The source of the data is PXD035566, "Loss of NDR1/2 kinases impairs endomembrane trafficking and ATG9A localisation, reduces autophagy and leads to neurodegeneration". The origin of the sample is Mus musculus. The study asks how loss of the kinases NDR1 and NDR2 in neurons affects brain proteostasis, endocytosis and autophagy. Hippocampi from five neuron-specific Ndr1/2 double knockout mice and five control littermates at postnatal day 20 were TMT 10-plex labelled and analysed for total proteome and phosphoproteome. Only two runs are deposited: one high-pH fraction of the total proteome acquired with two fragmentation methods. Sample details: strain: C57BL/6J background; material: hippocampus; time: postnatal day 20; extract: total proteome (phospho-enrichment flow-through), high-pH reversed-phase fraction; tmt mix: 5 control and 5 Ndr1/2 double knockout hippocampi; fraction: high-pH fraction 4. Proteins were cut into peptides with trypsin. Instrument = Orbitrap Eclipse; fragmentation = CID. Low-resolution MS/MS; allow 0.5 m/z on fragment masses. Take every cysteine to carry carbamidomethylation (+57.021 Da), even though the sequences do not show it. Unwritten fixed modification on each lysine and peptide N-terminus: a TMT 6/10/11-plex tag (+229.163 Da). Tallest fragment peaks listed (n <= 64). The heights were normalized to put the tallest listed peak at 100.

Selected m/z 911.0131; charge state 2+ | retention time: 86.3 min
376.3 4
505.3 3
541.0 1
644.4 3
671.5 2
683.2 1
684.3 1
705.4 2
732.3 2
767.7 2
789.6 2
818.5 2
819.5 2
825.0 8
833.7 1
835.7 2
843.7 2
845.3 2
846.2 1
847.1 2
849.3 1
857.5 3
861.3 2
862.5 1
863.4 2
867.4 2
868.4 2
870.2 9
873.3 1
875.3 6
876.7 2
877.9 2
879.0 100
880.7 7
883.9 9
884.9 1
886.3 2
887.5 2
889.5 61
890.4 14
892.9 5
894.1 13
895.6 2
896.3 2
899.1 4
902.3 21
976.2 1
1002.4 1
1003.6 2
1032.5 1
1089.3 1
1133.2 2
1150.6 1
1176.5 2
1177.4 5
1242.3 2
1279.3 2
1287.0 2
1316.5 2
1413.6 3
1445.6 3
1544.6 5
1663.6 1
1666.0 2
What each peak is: 376.3 = y1 | 505.3 = y2 | 818.5 = b5 | 1445.6 = b11
Peptide call: ALQEM(+15.99)LANTVEK
Estimated probability: 0.90
Runners-up: n/a
Mods: oxidation on M5 | Calculated mass: 1820.0119 Da | Intensity explained: 3% | Backbone bonds with an ion: 3 of 11 | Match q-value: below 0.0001 | Protein's organism: Mus musculus | Neutral mass: 1820.012 Da | Residues the ladder does not order: A1-M5, L6-V10